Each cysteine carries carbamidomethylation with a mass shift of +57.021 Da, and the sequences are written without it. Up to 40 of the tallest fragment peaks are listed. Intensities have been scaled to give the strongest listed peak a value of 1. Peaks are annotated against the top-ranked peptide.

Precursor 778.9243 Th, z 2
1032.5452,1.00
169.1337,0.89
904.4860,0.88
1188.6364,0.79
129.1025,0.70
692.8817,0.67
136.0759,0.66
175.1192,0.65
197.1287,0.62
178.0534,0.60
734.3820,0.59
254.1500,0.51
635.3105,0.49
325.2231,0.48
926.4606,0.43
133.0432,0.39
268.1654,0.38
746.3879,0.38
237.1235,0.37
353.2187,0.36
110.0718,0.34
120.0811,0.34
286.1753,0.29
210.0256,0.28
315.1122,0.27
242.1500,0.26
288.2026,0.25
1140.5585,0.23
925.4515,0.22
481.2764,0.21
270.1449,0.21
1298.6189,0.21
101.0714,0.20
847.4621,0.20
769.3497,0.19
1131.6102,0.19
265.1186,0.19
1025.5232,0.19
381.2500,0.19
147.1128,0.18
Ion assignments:
  101.0714 immonium Q
  175.1192 y1
  242.1500 a3
  254.1500 int(PVG)
  268.1654 int(APV)
  270.1449 b3
  353.2187 int(PVGV)
  481.2764 int(PVGVQ)
  635.3105 y7
  692.8817 y15++
  734.3820 y8
  847.4621 y9
  904.4860 y10
  1032.5452 y11
  1131.6102 y12
  1188.6364 y13
Leading candidate: TAPVGVQGIVSGATGSR
Confidence: high, 99%
Also possible: n/a
Formula: C65H113N21O23; Calculated monoisotopic mass: 1555.8318 Da; Precursor error: +1.4 ppm; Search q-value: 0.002; Species: Macrostomum lignano; Cleavage: one end was not made by the enzyme; Stretches of unproven order: T1-A2, S11-S16

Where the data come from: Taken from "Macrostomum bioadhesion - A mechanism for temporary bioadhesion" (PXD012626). Species sampled: Macrostomum lignano. Sample conditions: strain: DV1; material: tail tissue; extract: deglycosylated. The proteins were cleaved with trypsin. Instrument and fragmentation method: Q Exactive, HCD.